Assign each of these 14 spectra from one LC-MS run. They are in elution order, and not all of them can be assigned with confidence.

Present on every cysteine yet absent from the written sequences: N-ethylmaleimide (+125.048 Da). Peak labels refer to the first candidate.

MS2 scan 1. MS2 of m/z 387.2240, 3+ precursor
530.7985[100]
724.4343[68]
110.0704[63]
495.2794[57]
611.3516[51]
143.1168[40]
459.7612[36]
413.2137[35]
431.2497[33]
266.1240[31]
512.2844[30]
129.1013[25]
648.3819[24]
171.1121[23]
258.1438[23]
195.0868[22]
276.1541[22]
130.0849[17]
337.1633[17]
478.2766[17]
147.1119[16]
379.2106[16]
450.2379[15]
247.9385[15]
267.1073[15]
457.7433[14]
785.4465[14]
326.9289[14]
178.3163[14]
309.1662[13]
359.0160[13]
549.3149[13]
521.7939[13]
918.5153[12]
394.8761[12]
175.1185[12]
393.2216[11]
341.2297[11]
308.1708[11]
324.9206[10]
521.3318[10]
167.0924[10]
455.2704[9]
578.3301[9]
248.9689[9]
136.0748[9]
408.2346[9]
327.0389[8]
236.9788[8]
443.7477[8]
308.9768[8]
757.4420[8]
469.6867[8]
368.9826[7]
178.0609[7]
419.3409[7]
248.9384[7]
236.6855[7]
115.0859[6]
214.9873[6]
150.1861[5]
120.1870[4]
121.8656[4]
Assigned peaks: 147.1119 (y1), 276.1541 (y2), 413.2137 (y3), 512.2844 (y4), 611.3516 (y5), 724.4343 (y6), 431.2497 (y7++), 918.5153 (y8), 459.7612 (y8++), 495.2794 (y9++), 530.7985 (y10++), 171.1121 (b2), 549.3149 (b6), 648.3819 (b7), 129.1013 (y1-H2O), 130.0849 (y1-NH3), 258.1438 (y2-H2O), 521.7939 (y10-H2O++), 143.1168 (a2), 167.0924 (int(GH-CO)), 195.0868 (int(GH)), 266.1240 (int(AGH)), 267.1073 (int(HE)), 308.1708 (int(GHL)), 337.1633 (int(AAGH)), 379.2106 (int(AGHL)), 110.0704 (imm H)
Interpretation: VAAGHLVVHEK (99%)
Chemical formula: C52H86N16O14
Precursor error: -0.7 ppm
Explained intensity: 70%
Backbone bonds with an ion: 10 of 10
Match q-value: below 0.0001

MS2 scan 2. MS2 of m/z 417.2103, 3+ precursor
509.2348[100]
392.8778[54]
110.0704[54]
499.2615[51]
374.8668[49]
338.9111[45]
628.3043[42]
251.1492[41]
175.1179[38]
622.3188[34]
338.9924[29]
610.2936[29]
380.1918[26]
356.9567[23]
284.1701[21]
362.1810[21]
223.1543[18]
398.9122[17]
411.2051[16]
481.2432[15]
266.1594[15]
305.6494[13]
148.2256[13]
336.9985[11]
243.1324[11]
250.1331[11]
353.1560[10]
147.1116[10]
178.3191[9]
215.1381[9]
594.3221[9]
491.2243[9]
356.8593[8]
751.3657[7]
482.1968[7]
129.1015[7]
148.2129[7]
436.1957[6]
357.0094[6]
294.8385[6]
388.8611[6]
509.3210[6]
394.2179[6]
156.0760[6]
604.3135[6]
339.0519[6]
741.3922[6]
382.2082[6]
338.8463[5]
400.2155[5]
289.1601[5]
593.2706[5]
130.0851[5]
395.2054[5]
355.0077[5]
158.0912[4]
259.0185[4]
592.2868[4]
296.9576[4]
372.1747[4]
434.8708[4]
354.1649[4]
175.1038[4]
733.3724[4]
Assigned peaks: 147.1116 (y1), 284.1701 (y2), 499.2615 (y4), 250.1331 (y4++), 628.3043 (y5), 741.3922 (y6), 251.1492 (b2), 380.1918 (b3), 509.2348 (b4), 622.3188 (b5), 751.3657 (b6), 129.1015 (y1-H2O), 130.0851 (y1-NH3), 266.1594 (y2-H2O), 394.2179 (y3-H2O), 395.2054 (y3-NH3), 481.2432 (y4-H2O), 610.2936 (y5-H2O), 305.6494 (y5-H2O++), 362.1810 (b3-H2O), 491.2243 (b4-H2O), 604.3135 (b5-H2O), 223.1543 (a2), 594.3221 (a5), 411.2051 (precursor-H2O+++), 215.1381 (int(LE-CO)), 243.1324 (int(LE)), 353.1560 (int(SQH)), 354.1649 (int(LEE-H2O)), 372.1747 (int(LEE)), 482.1968 (int(ESQH)), 110.0704 (imm H)
Interpretation: HLEELESQHK (99%)
Chemical formula: C53H84N16O19
Precursor error: -0.6 ppm
Explained intensity: 61%
Backbone bonds with an ion: 7 of 9
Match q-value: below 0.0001

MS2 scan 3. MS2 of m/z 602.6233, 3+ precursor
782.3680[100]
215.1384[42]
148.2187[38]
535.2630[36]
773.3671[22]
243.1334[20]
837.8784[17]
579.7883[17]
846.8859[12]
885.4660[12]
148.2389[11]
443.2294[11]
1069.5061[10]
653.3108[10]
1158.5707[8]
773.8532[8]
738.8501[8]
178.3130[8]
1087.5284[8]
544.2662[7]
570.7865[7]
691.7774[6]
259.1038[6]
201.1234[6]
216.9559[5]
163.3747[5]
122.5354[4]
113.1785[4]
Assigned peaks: 885.4660 (y8), 443.2294 (y8++), 1087.5284 (y9), 544.2662 (y9++), 1158.5707 (y10), 579.7883 (y10++), 653.3108 (y11++), 738.8501 (y13++), 782.3680 (y14++), 846.8859 (y15++), 243.1334 (b2), 1069.5061 (y9-H2O), 535.2630 (y9-H2O++), 570.7865 (y10-H2O++), 773.3671 (y14-H2O++), 773.8532 (y14-NH3++), 837.8784 (y15-H2O++), 215.1384 (a2), 259.1038 (int(SGN))
Interpretation: LESGNFAW[+15.9949]GSEHATRK (40%) or something else (60%)

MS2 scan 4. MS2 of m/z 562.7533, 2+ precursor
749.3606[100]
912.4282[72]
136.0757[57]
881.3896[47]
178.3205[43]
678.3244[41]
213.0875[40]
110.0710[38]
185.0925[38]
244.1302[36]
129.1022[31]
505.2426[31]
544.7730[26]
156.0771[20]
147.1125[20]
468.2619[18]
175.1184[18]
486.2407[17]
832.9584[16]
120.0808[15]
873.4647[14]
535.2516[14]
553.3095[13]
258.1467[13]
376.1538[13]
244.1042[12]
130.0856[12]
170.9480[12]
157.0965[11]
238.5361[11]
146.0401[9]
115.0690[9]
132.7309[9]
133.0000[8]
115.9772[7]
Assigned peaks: 244.1302 (y3), 678.3244 (y6), 749.3606 (y7), 912.4282 (y8), 505.2426 (y9++), 213.0875 (b2), 376.1538 (b3), 881.3896 (b7), 185.0925 (a2), 136.0757 (imm Y)
Interpretation: DPYADRYPGA (99%)
Chemical formula: C50H69N13O17
Precursor error: -1.2 ppm
Explained intensity: 53%
Backbone bonds with an ion: 5 of 9
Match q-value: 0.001

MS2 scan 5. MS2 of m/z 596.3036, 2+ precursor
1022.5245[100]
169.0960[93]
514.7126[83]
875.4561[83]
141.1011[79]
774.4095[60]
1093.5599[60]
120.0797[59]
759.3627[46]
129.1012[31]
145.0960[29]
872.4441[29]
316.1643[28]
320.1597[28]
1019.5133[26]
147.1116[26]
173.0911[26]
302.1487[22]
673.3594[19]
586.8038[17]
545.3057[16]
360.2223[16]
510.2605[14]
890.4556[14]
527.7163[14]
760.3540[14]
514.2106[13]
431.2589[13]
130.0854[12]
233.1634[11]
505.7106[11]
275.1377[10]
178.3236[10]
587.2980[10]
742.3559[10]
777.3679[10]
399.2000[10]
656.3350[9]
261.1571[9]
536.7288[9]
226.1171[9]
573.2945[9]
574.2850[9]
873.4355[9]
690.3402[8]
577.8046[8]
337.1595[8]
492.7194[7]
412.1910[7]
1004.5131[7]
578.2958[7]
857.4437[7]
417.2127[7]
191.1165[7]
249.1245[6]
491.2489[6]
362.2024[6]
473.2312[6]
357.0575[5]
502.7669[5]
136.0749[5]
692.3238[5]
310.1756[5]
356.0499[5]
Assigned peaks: 147.1116 (y1), 261.1571 (y2), 362.2024 (y3), 491.2489 (y4), 690.3402 (y6), 759.3627 (y7), 872.4441 (y8), 1019.5133 (y9), 510.2605 (y9++), 173.0911 (b2), 320.1597 (b3), 129.1012 (y1-H2O), 130.0854 (y1-NH3), 473.2312 (y4-H2O), 337.1595 (y6-NH3++), 302.1487 (b3-H2O), 145.0960 (a2), 587.2980 (precursor-H2O++), 120.0797 (imm F)
Interpretation: TAFLS[-18.0106]AQETNK (90%)
Chemical formula: C52H82N14O18
Precursor error: -0.4 ppm
Explained intensity: 30%
Backbone bonds with an ion: 8 of 10
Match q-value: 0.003

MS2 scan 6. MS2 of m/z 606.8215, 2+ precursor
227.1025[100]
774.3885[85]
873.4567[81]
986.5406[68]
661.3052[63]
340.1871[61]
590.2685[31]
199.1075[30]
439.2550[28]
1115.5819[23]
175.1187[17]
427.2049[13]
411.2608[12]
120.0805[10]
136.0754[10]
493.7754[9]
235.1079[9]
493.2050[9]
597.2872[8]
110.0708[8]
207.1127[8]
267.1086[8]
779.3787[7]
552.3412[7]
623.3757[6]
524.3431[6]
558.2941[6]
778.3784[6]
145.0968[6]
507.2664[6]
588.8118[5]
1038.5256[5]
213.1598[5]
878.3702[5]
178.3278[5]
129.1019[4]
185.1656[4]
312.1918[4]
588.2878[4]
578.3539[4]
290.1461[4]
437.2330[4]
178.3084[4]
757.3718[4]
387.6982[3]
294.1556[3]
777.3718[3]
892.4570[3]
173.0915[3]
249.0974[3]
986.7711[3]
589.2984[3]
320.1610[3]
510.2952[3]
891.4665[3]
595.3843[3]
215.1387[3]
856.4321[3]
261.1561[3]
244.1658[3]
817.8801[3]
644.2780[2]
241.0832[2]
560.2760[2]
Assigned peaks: 175.1187 (y1), 290.1461 (y2), 427.2049 (y3), 590.2685 (y4), 661.3052 (y5), 774.3885 (y6), 387.6982 (y6++), 873.4567 (y7), 437.2330 (y7++), 986.5406 (y8), 493.7754 (y8++), 1115.5819 (y9), 558.2941 (y9++), 227.1025 (b2), 340.1871 (b3), 439.2550 (b4), 552.3412 (b5), 623.3757 (b6), 1038.5256 (b9), 644.2780 (y5-NH3), 856.4321 (y7-NH3), 199.1075 (a2), 312.1918 (a3), 411.2608 (a4), 524.3431 (a5), 595.3843 (a6), 185.1656 (int(IV-CO)), 207.1127 (int(AY-CO)), 213.1598 (int(IV)), 235.1079 (int(AY)), 110.0708 (imm H), 136.0754 (imm Y)
Interpretation: PEIVLAYHDR (99%)
Chemical formula: C55H85N15O16
Precursor error: -1.2 ppm
Explained intensity: 84%
Backbone bonds with an ion: 9 of 9
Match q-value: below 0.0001

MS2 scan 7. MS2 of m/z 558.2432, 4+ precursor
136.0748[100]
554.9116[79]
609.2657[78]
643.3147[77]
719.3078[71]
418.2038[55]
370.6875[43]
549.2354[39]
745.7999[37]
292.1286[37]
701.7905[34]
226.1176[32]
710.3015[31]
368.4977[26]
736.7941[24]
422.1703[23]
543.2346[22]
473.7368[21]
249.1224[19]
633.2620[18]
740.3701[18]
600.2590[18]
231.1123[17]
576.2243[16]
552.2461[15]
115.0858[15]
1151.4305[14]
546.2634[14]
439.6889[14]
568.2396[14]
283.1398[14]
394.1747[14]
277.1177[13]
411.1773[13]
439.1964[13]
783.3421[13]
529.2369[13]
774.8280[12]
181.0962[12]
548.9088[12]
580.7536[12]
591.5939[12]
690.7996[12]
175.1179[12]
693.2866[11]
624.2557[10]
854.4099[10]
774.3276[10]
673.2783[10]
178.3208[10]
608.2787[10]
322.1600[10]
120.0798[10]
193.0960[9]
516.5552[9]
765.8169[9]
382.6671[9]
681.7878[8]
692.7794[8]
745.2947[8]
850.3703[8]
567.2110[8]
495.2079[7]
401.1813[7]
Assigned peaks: no assignments
Interpretation: unidentified

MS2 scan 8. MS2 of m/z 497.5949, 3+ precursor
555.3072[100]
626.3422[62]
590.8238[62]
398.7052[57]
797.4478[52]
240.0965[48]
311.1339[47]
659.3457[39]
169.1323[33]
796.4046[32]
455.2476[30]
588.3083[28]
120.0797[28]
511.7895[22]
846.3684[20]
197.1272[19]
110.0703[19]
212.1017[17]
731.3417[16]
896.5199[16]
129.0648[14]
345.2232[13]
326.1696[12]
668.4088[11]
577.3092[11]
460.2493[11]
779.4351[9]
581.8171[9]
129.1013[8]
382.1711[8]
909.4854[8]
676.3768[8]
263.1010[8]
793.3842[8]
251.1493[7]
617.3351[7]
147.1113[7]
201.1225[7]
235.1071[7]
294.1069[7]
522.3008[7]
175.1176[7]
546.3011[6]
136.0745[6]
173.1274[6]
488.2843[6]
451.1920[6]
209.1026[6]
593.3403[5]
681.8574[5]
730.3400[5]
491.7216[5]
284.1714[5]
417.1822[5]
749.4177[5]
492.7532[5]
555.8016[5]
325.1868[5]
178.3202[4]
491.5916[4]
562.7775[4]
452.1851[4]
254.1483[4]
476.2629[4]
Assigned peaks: 175.1176 (y1), 345.2232 (y3), 460.2493 (y4), 588.3083 (y6), 659.3457 (y7), 796.4046 (y8), 398.7052 (y8++), 909.4854 (y9), 455.2476 (y9++), 511.7895 (y10++), 555.3072 (y11++), 590.8238 (y12++), 626.3422 (y13++), 240.0965 (b2), 311.1339 (b3), 382.1711 (b4), 546.3011 (y11-H2O++), 581.8171 (y12-H2O++), 617.3351 (y13-H2O++), 681.8574 (y14-NH3++), 294.1069 (b3-NH3), 451.1920 (b5-H2O), 212.1017 (a2), 491.5916 (precursor-H2O+++), 129.0648 (int(AG)), 173.1274 (int(SL-CO)), 201.1225 (int(SL)), 209.1026 (int(HA)), 251.1493 (int(IH)), 110.0703 (imm H)
Interpretation: [-18.0106]-EQAASLIHAGADGLR (75%) or something else (25%)

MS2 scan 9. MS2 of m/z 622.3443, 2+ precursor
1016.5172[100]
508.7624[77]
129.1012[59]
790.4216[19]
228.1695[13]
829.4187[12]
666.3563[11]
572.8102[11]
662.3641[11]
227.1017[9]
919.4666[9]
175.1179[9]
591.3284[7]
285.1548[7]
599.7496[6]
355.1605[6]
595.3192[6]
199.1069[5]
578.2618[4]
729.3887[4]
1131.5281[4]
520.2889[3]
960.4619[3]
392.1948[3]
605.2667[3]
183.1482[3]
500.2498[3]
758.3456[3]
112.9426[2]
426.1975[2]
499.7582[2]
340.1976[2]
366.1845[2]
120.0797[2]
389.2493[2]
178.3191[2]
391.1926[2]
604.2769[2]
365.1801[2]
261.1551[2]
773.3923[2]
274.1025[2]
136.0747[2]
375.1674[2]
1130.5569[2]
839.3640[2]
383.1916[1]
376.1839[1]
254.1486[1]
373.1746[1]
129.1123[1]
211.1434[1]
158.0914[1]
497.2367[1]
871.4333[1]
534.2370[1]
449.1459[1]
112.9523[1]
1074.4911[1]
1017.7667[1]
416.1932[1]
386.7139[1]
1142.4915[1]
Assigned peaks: 175.1179 (y1), 389.2493 (y3), 520.2889 (y4), 591.3284 (y5), 662.3641 (y6), 790.4216 (y7), 919.4666 (y8), 1016.5172 (y9), 508.7624 (y9++), 572.8102 (y10++), 228.1695 (b2), 158.0914 (y1-NH3), 773.3923 (y7-NH3), 386.7139 (y7-H2O++), 499.7582 (y9-H2O++), 500.2498 (y9-NH3++), 211.1434 (b2-NH3), 199.1069 (int(PE-CO)), 227.1017 (int(PE)), 355.1605 (int(PEQ)), 375.1674 (int(AAMT)), 426.1975 (int(PEQA)), 497.2367 (int(PEQAA)), 129.1123 (imm R)
Interpretation: VKPEQAAMTIR (99%)
Chemical formula: C53H94N16O16S
Precursor error: -1.1 ppm
Explained intensity: 64%
Backbone bonds with an ion: 9 of 10
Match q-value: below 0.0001

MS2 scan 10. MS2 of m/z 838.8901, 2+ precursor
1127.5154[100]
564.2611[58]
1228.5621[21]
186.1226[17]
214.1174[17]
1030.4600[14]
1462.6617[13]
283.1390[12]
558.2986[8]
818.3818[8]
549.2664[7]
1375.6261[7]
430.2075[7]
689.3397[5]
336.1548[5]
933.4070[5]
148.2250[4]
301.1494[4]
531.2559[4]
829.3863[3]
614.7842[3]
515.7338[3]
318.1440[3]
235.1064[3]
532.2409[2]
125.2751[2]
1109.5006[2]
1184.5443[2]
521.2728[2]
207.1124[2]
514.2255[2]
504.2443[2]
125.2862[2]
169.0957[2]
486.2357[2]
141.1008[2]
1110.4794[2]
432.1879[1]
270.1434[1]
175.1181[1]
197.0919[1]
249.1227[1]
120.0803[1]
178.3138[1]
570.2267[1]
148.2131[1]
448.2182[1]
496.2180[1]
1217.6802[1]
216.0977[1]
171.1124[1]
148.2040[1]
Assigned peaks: 175.1181 (y1), 558.2986 (y5), 689.3397 (y6), 818.3818 (y7), 933.4070 (y8), 1030.4600 (y9), 515.7338 (y9++), 1127.5154 (y10), 564.2611 (y10++), 1228.5621 (y11), 614.7842 (y11++), 1375.6261 (y12), 1462.6617 (y13), 214.1174 (b2), 301.1494 (b3), 448.2182 (b4), 549.2664 (b5), 1109.5006 (y10-H2O), 1110.4794 (y10-NH3), 197.0919 (b2-NH3), 283.1390 (b3-H2O), 430.2075 (b4-H2O), 531.2559 (b5-H2O), 532.2409 (b5-NH3), 186.1226 (a2), 521.2728 (a5), 829.3863 (precursor-H2O++), 207.1124 (int(SF-CO)), 216.0977 (int(SQ)), 235.1064 (int(SF)), 249.1227 (int(FT)), 318.1440 (int(SFT-H2O)), 336.1548 (int(SFT)), 120.0803 (imm F)
Interpretation: NVSFTPPDEMPSQAR via the M+1 peak (99%)
Chemical formula: C71H110N20O25S
Explained intensity: 92%
Backbone bonds with an ion: 10 of 14
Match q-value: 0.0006

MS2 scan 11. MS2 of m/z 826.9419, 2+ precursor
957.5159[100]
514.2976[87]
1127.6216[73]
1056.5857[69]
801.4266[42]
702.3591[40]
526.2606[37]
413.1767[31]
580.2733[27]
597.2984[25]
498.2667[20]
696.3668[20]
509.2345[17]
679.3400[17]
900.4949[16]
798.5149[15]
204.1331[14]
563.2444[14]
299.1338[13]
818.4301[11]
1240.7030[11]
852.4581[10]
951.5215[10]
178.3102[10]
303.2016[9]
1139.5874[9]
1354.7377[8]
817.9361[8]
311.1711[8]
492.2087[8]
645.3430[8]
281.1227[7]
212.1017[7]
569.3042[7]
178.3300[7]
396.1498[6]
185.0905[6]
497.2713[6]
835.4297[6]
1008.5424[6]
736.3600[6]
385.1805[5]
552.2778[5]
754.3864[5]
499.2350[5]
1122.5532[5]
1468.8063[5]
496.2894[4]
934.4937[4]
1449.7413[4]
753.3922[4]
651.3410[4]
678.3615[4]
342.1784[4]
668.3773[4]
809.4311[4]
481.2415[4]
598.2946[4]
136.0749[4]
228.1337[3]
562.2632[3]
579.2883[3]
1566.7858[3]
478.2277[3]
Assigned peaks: 204.1331 (y2), 303.2016 (y3), 514.2976 (y5), 645.3430 (y6), 702.3591 (y7), 801.4266 (y8), 900.4949 (y9), 957.5159 (y10), 1056.5857 (y11), 1127.6216 (y12), 1240.7030 (y13), 1354.7377 (y14), 185.0905 (b2), 299.1338 (b3), 413.1767 (b4), 526.2606 (b5), 597.2984 (b6), 696.3668 (b7), 753.3922 (b8), 852.4581 (b9), 951.5215 (b10), 1008.5424 (b11), 1139.5874 (b12), 1449.7413 (b15), 497.2713 (y5-NH3), 281.1227 (b3-H2O), 396.1498 (b4-NH3), 509.2345 (b5-NH3), 579.2883 (b6-H2O), 580.2733 (b6-NH3), 678.3615 (b7-H2O), 679.3400 (b7-NH3), 736.3600 (b8-NH3), 835.4297 (b9-NH3), 934.4937 (b10-NH3), 1122.5532 (b12-NH3), 385.1805 (a4), 498.2667 (a5), 569.3042 (a6), 817.9361 (precursor-H2O++), 818.4301 (precursor-NH3++), 212.1017 (int(PN)), 228.1337 (int(NL)), 311.1711 (int(PNV)), 342.1784 (int(NNL))
Interpretation: PSNNLAVGVVGMPNVGK (99%)
Chemical formula: C71H121N21O22S
Precursor error: -1.4 ppm
Explained intensity: 88%
Backbone bonds with an ion: 13 of 16
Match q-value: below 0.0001

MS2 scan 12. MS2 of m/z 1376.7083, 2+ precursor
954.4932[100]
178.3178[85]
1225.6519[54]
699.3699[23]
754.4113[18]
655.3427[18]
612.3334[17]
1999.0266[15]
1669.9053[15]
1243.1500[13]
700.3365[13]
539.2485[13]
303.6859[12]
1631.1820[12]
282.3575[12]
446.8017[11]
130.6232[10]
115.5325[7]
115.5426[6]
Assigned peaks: 612.3334 (y6), 699.3699 (y7), 954.4932 (y10), 1225.6519 (y13), 1669.9053 (y17), 1999.0266 (y21), 655.3427 (b6), 754.4113 (b7), 539.2485 (b5-NH3)
Interpretation: QIQDAVVAGSNPFTVGTIPSASPAPAQ[+0.9840]K (80%) or something else (20%)

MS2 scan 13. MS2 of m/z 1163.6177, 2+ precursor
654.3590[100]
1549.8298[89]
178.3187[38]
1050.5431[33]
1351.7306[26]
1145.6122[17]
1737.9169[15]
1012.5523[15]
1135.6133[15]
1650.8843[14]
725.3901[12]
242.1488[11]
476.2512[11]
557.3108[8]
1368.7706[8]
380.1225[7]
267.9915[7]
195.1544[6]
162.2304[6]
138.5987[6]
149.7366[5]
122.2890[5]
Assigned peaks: 557.3108 (y5), 654.3590 (y6), 725.3901 (y7), 1012.5523 (y10), 1351.7306 (y13), 1549.8298 (y15), 1650.8843 (y16), 1737.9169 (y17), 476.2512 (int(ALQY))
Interpretation: LALQYSTPTPLESSLAPPVEGR (90%)
Chemical formula: C104H168N26O34
Precursor error: -0.3 ppm
Explained intensity: 64%
Backbone bonds with an ion: 8 of 21
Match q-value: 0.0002

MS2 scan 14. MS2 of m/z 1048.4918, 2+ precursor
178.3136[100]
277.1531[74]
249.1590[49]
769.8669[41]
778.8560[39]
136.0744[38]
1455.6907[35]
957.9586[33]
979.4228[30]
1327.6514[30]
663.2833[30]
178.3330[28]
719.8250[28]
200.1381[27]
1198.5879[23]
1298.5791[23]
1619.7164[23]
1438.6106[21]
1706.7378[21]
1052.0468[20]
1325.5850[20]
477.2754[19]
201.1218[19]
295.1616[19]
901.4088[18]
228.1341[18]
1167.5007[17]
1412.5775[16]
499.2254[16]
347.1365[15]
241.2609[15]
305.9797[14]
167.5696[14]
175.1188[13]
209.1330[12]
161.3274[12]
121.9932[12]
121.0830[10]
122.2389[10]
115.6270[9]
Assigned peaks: 295.1616 (y2), 1619.7164 (y14), 1706.7378 (y15), 277.1531 (b2), 477.2754 (b4), 1198.5879 (b11), 1327.6514 (b12), 1455.6907 (b13), 901.4088 (b16++), 957.9586 (b17++), 719.8250 (b13-NH3++), 769.8669 (b14-H2O++), 249.1590 (a2), 200.1381 (int(NL-CO)), 201.1218 (int(IS)), 228.1341 (int(NL)), 347.1365 (int(TMN)), 136.0744 (imm Y)
Interpretation: YLISPPHGDFAEQTMNLY (90%)
Chemical formula: C96H138N22O29S
Precursor error: -1.4 ppm
Explained intensity: 52%
Backbone bonds with an ion: 8 of 17
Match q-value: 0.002

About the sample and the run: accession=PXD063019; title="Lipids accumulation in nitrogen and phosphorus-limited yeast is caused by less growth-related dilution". Organisms in this study: Yarrowia lipolytica and Rhodotorula toruloides. The sample: strain: IFO0880; material: cells; method: label-free data-dependent acquisition, Orbitrap Fusion Lumos. Enzyme used for proteolysis: trypsin. Acquired with HCD fragmentation.